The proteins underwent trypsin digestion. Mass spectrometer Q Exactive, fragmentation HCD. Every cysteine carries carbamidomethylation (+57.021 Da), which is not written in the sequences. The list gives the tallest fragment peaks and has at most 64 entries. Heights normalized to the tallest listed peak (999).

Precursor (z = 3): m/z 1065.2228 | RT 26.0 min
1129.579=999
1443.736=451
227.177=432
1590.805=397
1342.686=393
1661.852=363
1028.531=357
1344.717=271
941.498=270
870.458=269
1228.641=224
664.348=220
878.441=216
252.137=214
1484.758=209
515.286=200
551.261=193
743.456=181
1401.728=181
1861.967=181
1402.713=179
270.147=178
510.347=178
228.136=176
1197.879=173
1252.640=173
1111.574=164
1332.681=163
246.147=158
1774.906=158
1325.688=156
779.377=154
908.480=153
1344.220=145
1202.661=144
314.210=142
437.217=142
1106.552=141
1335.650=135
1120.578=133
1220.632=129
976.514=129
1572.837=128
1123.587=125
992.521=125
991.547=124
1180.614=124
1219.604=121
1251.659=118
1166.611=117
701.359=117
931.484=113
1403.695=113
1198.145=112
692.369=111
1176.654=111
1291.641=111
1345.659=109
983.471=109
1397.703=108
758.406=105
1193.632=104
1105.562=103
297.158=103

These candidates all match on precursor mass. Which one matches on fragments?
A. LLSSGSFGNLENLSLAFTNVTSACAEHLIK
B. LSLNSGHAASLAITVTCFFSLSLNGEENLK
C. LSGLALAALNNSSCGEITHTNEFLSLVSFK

Result: A, LLSSGSFGNLENLSLAFTNVTSACAEHLIK. Count the b and y ions that match: 21 for A, 2 for B and 0 for C.

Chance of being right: 0.99
Labelled peaks: y(4) at 510.347 | y(7) at 870.458 | y(8) at 941.498 | y(9) at 1028.531 | y(10) at 1129.579 | y(11) at 1228.641 | y(12) at 1342.686 | y(13) at 1443.736 | y(14) at 1590.805 | y(15) at 1661.852 | y(16) at 1774.906 | y(17) at 1861.967 | y(17)^2+ at 931.484 | y(23)^2+ at 1251.659 | b(2) at 227.177 | b(3) at 314.210 | b(7) at 692.369 | b(10) at 976.514 | b(11) at 1105.562 | b(12) at 1219.604 | b(13) at 1332.681 | y(10)-H2O at 1111.574 | b(14)-H2O at 1401.728 | b(14)-NH3 at 1402.713 | internal NL at 228.136